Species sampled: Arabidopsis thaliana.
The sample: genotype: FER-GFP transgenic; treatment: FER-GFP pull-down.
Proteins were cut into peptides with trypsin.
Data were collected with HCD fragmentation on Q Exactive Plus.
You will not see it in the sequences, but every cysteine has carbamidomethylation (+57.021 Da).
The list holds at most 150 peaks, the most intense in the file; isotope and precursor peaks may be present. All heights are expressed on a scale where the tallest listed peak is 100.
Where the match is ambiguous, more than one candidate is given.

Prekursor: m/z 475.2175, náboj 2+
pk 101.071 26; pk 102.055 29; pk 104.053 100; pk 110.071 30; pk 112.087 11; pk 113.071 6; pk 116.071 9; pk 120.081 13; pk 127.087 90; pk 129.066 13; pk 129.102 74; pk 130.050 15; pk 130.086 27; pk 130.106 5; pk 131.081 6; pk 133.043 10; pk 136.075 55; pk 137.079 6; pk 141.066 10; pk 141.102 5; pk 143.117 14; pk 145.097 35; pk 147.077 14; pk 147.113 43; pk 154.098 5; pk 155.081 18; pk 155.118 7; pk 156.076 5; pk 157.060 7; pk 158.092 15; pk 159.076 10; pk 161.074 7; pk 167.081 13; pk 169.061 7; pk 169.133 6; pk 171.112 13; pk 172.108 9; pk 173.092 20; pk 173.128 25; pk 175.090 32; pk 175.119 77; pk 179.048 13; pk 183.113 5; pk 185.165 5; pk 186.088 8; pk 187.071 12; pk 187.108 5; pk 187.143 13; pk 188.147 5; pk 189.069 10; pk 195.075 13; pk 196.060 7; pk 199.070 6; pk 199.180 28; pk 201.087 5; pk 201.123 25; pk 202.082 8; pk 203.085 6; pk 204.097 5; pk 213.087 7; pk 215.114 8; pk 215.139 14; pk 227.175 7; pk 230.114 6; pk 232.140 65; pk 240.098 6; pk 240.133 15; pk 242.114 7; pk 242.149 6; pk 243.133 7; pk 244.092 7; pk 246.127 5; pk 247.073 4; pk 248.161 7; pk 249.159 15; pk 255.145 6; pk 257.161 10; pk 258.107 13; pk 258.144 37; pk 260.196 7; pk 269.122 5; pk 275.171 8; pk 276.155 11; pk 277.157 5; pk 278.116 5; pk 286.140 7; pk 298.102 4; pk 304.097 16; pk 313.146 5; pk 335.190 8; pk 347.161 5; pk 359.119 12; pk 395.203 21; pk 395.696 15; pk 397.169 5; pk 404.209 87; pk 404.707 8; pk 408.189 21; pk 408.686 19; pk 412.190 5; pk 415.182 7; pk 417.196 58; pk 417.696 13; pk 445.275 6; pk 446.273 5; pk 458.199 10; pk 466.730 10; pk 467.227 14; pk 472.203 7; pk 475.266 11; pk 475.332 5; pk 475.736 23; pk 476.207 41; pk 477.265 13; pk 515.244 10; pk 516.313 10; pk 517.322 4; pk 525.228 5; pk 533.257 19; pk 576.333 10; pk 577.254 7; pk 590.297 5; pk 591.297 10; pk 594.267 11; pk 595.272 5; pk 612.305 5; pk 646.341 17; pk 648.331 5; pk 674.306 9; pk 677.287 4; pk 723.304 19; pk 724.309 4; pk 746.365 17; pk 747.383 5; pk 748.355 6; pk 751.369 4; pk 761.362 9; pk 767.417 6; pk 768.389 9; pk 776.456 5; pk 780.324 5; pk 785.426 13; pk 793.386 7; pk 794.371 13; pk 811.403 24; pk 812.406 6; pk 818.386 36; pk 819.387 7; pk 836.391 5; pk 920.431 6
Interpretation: MGDIEGAEK
Certainty: 0.99
PTMs: none; Chemical formula: C38H64N10O16S; Calculated monoisotopic mass: 948.4222 Da; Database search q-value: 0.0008
Ions assigned: 102.055 -> imm E | 104.053 -> imm M | 129.102 -> y1-18 | 130.086 -> y1-17 | 130.106 -> y1-18 13C | 147.113 -> y1 | 161.074 -> a2 | 189.069 -> b2 | 240.098 -> int EGA-18 | 258.107 -> int EGA | 258.144 -> y2-18 | 276.155 -> y2 | 277.157 -> y2 13C | 286.140 -> int GDI | 304.097 -> b3 | 404.209 -> y4 | 415.182 -> int GDIE | 515.244 -> y5-18 | 533.257 -> y5 | 646.341 -> y6 | 761.362 -> y7 | 818.386 -> y8 | 819.387 -> y8 13C